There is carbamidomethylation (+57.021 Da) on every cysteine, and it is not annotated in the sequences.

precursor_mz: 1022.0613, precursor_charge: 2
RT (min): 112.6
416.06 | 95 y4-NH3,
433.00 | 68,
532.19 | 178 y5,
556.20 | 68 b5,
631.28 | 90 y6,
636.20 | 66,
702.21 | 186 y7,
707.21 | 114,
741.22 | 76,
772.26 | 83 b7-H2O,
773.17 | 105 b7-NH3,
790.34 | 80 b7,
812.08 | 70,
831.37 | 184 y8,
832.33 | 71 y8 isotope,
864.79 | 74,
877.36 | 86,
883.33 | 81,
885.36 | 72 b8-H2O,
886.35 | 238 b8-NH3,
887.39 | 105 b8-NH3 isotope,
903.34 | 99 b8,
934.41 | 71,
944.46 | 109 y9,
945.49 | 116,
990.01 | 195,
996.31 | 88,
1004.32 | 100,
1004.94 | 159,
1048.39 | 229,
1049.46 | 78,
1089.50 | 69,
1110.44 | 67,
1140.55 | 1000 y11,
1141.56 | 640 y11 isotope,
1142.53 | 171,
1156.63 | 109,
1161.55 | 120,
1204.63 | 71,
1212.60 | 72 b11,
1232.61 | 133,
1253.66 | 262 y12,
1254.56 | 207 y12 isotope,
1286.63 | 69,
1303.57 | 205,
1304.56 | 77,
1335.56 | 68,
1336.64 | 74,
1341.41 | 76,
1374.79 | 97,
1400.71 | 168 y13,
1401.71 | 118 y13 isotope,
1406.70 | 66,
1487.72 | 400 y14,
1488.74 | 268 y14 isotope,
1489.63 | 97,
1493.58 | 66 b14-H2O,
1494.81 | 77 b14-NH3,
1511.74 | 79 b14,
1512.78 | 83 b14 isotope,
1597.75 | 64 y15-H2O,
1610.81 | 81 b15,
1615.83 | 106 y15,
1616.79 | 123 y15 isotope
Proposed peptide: LSNLQSM(+15.99)LPVLEAVVQTGK
Assignment confidence: 99%
Competing matches: none
PTMs: oxidation on M7; Error: -0.1 ppm; Matched intensity: 63%; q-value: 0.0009; Neutral mass: 2042.108 Da

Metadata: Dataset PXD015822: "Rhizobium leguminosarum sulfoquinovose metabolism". Sampled organism(s): Rhizobium cf. leguminosarum. Whole-cell lysates in SDS buffer, acetone precipitation, urea/thiourea resuspension, TCEP reduction, chloroacetamide alkylation, overnight trypsin digestion, C18 StageTip cleanup; label-free DDA on LTQ Orbitrap Elite. Digested with trypsin. The mass spectrometer used was LTQ Orbitrap Elite, with CID as the fragmentation method. Low-resolution MS/MS; allow 0.5 m/z on fragment masses.